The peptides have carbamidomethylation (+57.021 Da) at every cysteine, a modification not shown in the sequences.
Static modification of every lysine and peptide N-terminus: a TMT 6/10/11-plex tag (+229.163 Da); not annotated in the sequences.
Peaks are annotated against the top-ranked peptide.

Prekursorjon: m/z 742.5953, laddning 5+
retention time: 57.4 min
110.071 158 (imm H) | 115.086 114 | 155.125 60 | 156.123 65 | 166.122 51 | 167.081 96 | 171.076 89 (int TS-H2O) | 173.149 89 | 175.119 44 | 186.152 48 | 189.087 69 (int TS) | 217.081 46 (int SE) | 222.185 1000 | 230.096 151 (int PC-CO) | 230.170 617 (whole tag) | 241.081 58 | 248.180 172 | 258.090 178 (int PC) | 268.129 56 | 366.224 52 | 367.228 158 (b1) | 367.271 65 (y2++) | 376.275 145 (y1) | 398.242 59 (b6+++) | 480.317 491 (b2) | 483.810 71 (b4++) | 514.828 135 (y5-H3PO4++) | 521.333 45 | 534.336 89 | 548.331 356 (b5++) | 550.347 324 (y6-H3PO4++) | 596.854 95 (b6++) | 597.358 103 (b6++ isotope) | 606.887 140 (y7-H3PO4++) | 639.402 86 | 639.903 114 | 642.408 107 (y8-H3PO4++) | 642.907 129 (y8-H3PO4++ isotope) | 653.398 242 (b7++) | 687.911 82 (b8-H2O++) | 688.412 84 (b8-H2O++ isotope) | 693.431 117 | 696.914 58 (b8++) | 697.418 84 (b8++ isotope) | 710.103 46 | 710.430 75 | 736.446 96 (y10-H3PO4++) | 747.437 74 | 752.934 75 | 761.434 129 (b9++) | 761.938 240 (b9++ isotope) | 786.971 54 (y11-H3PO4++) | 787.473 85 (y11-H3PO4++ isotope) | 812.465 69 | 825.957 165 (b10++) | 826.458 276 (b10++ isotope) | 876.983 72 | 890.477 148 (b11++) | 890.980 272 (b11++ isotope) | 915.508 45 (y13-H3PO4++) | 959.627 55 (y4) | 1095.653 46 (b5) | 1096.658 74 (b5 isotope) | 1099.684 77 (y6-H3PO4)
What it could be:
1) HIKEEPLSEEEPCTSTAIAS(ph)PEKK isolated at M+2 (confident, 99%)
Modified residues: phosphorylation on S20
Theoretical neutral mass: 3705.9348 Da
Explained intensity: 68%
Backbone bonds with an ion: 13 of 23
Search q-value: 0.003
Protein match: Nucleolar protein 58 (NOP58, Q9Y2X3)
Species: Homo sapiens
Order taken from the database: K3-E4, P12-S20, P21-E22

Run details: This one is from Homo sapiens. Peptides were produced with trypsin as the protease. Instrument: Q Exactive.